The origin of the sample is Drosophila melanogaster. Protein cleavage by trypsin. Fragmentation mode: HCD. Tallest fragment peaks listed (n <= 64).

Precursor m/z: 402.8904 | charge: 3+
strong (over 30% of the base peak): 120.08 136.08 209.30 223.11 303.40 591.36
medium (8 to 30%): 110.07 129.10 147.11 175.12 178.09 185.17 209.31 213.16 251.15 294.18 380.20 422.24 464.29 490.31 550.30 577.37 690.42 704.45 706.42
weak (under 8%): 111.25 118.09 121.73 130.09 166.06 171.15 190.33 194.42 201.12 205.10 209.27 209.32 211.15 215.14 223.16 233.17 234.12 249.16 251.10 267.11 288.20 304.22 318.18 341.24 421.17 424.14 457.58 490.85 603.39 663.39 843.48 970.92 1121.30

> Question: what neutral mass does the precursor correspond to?
Evaluating 3 × (m/z − 1.00728) gives 1205.649 Da.

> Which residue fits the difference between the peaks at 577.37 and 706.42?
The two peaks differ by 129.05; this matches glutamate (E), residue mass 129.04.

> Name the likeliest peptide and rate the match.
SYLHELGIFK
How sure: 99%
Close rivals: n/a

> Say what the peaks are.
* 147.11 = y1 +K
* 294.18 = y2 +F
* 464.29 = y4 +GI
* 577.37 = y5 +L
* 706.42 = y6 +E
* 843.48 = y7 +H
* 422.24 = y7 2+
* 251.10 = b2 +SY
* 129.10 = y1-H2O
* 130.09 = y1-NH3
* 223.11 = a2
* 318.18 = int. GIF
* 380.20 = int. LHE
* 110.07 = imm. H
* 120.08 = imm. F
* 136.08 = imm. Y